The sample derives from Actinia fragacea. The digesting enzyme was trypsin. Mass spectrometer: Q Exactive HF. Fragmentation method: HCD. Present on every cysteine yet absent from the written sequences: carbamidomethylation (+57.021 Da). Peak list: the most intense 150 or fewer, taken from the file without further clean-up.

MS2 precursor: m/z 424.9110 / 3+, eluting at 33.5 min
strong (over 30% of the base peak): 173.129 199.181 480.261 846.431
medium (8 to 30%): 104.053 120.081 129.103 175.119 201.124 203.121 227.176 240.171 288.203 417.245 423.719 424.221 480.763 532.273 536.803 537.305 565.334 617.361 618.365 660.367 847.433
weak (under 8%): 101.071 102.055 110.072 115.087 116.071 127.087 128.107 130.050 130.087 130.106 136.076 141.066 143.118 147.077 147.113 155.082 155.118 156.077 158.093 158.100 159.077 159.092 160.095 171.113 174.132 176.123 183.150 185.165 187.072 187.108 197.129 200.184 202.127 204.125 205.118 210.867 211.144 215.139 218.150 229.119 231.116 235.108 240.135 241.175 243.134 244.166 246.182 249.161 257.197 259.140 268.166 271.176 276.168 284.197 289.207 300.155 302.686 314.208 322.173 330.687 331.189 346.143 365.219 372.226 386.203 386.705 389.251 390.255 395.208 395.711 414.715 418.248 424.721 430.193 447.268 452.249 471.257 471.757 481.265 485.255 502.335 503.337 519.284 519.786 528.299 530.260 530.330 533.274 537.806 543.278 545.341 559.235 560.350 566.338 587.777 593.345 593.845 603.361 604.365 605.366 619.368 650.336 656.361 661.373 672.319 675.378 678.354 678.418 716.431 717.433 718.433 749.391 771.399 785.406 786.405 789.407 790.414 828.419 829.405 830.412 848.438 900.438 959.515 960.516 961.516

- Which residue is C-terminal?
  Arginine, written R.

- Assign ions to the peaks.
  y1 = 175.119, y2 = 288.203, y3 = 417.245, y4 = 532.273, y5 = 660.367, y5++ = 330.687, y6 = 789.407, y6++ = 395.208, y7 = 846.431, y8 = 959.515, y8++ = 480.261, y9++ = 536.803, y10++ = 593.345, b2 = 201.124, b3 = 314.208, y1-NH3 = 158.093, y2-NH3 = 271.176, y5-NH3++ = 322.173, y6-H2O = 771.399, y6-H2O++ = 386.203, y7-H2O = 828.419, y7-NH3 = 829.405, y7-H2O++ = 414.715, y8-H2O++ = 471.257, a2 = 173.129, internal LG-CO = 143.118, internal GE-CO = 159.077, internal LG = 171.113, internal GE = 187.072, internal LL-CO = 199.181, internal EI-CO = 215.139, internal LL = 227.176, internal EI = 243.134, internal LLG = 284.197, internal LGE = 300.155, internal GEKD = 430.193, Imm-E = 102.055, a2 iso1 = 174.132, y1 iso1 = 176.123, internal LL-CO iso1 = 200.184, b2 iso1 = 202.127, y2 iso1 = 289.207, y5++ iso1 = 331.189, y6-H2O++ iso1 = 386.705, y6++ iso1 = 395.711, y3 iso1 = 418.248, y8-H2O++ iso1 = 471.757, y8++ iso1 = 480.763, y8++ iso2 = 481.265, y4 iso1 = 533.274, y9++ iso1 = 537.305, y9++ iso2 = 537.806, y10++ iso1 = 593.845, y5 iso1 = 661.373, y6 iso1 = 790.414, y7-NH3 iso1 = 830.412, y7 iso1 = 847.433, y7 iso2 = 848.438, y8 iso1 = 960.516, y8 iso2 = 961.516

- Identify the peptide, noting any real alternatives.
  SLLLGEKDEIR
Certainty: 99%
Close rivals: -

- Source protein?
  Vitellogenin-1-like isoform X1 (LOC116292966, A0A6P8HU09, Actinia tenebrosa), residues 842 to 852.

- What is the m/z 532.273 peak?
  m/z 532.273 corresponds to y4, i.e. the last 4 residues (DEIR), charge 1+.

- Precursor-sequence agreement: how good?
  The calculated m/z is 424.9101, so the error is +2.1 ppm.

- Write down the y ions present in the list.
  y1, y2, y3, y4, y5, y6, y7, y8, y9 and y10.